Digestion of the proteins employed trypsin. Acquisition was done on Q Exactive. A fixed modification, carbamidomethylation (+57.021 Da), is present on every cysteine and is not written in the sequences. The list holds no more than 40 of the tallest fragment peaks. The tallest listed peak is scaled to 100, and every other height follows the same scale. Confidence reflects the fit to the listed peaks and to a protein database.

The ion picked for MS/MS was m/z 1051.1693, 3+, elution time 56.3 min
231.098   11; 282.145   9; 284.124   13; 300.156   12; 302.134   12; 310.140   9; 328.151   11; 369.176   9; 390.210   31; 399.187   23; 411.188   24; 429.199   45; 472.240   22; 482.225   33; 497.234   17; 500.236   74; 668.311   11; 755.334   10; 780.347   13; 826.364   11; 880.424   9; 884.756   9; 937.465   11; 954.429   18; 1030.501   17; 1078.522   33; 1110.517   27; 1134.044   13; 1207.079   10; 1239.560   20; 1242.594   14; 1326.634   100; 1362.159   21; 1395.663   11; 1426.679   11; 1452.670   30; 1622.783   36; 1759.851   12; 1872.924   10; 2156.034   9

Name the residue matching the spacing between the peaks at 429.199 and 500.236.
Gap 71.037: alanine (A), residue mass 71.037.

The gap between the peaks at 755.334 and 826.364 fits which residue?
The observed gap, 71.030, agrees with the residue mass of alanine (A), 71.037.

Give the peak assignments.
1326.634 y26++, 500.236 b5, 429.199 b4, 1622.783 y16, 1078.522 y21++, 482.225 b5-H2O, 390.210 y3, 1452.670 y14, 1110.517 y10, 411.188 b4-H2O, 399.187 internal PTEA, 472.240 a5, 1362.159 y27++, 1239.560 y11, 954.429 y8, 497.234 internal PAAEQ, 1242.594 b26++, 284.124 internal PAD, 1134.044 y22-NH3++, 300.156 b3, 302.134 internal TEA, 1759.851 y17, 328.151 internal PTE, 826.364 y7, 1395.663 y13, 231.098 internal TE, 1426.679 y28++, 1207.079 y23++, 1872.924 y18, 755.334 y6, 880.424 y17++, 282.145 b3-H2O, 369.176 internal EAPA, 2156.034 y21, 310.140 internal PTE-H2O

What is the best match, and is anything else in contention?
TPTEAPAAEQPADLHGLGGVEGVQASYDQSR
Posterior probability: 0.99

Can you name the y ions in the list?
y3, y6, y7, y8, y10, y11, y13, y14, y16, y17, y18, y21, y23, y26, y27 and y28.